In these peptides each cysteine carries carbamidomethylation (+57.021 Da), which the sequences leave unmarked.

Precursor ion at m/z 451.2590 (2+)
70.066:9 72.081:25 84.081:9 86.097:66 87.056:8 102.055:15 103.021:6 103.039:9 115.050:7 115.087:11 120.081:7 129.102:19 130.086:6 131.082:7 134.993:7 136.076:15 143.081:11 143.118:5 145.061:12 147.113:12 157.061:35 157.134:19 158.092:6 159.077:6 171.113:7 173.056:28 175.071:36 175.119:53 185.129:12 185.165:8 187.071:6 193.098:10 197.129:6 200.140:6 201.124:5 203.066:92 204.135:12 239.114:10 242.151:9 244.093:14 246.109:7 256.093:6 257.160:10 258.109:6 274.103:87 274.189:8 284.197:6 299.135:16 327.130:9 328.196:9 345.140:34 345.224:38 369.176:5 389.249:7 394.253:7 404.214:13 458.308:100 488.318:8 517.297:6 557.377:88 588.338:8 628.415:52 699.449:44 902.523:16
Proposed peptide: SDAAVIAVR - 0.99
Elemental formula: C38H68N12O13; Monoisotopic mass: 900.5029 Da; Bond coverage: 7 of 8; Protein: Ribosome-associated complex subunit SSZ1 (SSZ1, P38788); Measured neutral mass: 900.503 Da
What each peak is:
175.12,y1
274.19,y2
345.22,y3
458.31,y4
557.38,y5
628.42,y6
699.45,y7
203.07,b2
274.10,b3
345.14,b4
158.09,y1-NH3
257.16,y2-NH3
328.20,y3-NH3
256.09,b3-H2O
327.13,b4-H2O
175.07,a2
246.11,a3
115.09,int. AA-CO
143.08,int. AA
143.12,int. AV-CO
157.13,int. IA-CO
159.08,int. DA-CO
171.11,int. AV
185.13,int. IA
187.07,int. DA
242.15,int. AAV
258.11,int. DAA
284.20,int. AVI
72.08,imm(V)
86.10,imm(L/I)

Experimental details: The study covers Chlamydomonas reinhardtii and Saccharomyces cerevisiae. The sample: material: cell lysate; medium: full medium with 2% glucose; extract: GFP-Trap co-immunoprecipitation, on-bead tryptic digest. Digestion of the proteins employed trypsin. The experiment used Q Exactive HF as its mass spectrometer. Processing: isotope clusters collapsed and converted to charge 1; other peaks left as measured.